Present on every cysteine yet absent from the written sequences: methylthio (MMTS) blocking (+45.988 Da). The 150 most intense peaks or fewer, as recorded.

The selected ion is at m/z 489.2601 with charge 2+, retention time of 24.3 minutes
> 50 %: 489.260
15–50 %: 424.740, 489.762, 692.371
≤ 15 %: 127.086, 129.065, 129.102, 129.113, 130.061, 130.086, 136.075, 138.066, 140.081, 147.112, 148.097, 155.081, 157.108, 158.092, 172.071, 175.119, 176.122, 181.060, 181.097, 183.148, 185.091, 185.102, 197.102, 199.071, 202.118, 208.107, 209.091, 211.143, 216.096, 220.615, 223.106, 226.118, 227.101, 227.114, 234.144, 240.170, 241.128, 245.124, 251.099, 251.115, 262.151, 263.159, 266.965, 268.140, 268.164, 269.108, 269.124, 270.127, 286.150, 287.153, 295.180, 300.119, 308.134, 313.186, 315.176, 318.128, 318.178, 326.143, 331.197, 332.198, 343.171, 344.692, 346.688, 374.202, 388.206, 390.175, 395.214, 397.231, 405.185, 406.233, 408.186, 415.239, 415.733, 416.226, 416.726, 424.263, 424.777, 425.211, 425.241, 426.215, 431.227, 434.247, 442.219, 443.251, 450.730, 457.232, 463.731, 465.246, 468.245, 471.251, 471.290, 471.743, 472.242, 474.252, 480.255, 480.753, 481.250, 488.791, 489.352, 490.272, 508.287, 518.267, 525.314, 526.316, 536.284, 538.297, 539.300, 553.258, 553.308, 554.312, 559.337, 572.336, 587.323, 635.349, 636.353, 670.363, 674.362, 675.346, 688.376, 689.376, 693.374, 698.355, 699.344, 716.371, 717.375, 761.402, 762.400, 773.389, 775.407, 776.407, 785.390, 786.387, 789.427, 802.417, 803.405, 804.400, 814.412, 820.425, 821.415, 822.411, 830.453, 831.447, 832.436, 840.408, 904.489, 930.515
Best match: ERGPIYSR, probability 99%
Error: -3.5 ppm | Explained intensity: 82% | Cleavages seen: 7 of 7 | From protein: Uncharacterized protein (AXG93_1823s1020, A0A176VWK6) | Location: 561-568 | Neutral mass: 976.506 Da | Stretches of unproven order: none
What each peak is: 127.086 (int(GP-CO)) | 129.113 (Imm-R) | 136.075 (Imm-Y) | 155.081 (int(GP)) | 157.108 (y1-H2O) | 158.092 (y1-NH3) | 175.119 (y1) | 176.122 (y1 M+1) | 183.148 (int(PI-CO)) | 211.143 (int(PI)) | 220.615 (b4^2) | 245.124 (y2-NH3) | 262.151 (y2) | 268.140 (b2-H2O) | 268.164 (int(GPI)) | 269.124 (b2-NH3) | 270.127 (b2-NH3 M+1) | 286.150 (b2) | 287.153 (b2 M+1) | 315.176 (a3) | 318.178 (y5^2) | 326.143 (b3-NH3) | 343.171 (b3) | 346.688 (y6^2) | 408.186 (y3-NH3) | 415.733 (y7-H2O^2) | 416.226 (y7-NH3^2) | 416.726 (y7-NH3^2 M+1) | 424.263 (int(RGPI)) | 424.740 (y7^2) | 425.211 (y3) | 425.241 (y7^2 M+1) | 426.215 (y3 M+1) | 431.227 (int(GPIY)) | 480.255 (p-H2O^2) | 480.753 (p-H2O^2 M+1) | 489.260 (p^2) | 489.762 (p^2 M+1) | 525.314 (a5) | 526.316 (a5 M+1) | 536.284 (b5-NH3) | 538.297 (y4) | 539.300 (y4 M+1) | 553.308 (b5) | 554.312 (b5 M+1) | 635.349 (y5) | 636.353 (y5 M+1) | 674.362 (y6-H2O) | 675.346 (y6-NH3) | 688.376 (a6) | 689.376 (a6 M+1) | 692.371 (y6) | 693.374 (y6 M+1) | 698.355 (b6-H2O) | 699.344 (b6-NH3) | 716.371 (b6) | 717.375 (b6 M+1) | 775.407 (a7) | 776.407 (a7 M+1) | 785.390 (b7-H2O) | 786.387 (b7-H2O M+1) | 803.405 (b7) | 831.447 (y7-NH3)

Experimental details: The sample material stems from Marchantia polymorpha. Digestion protease: trypsin. Setup: Orbitrap Exploris 480, HCD.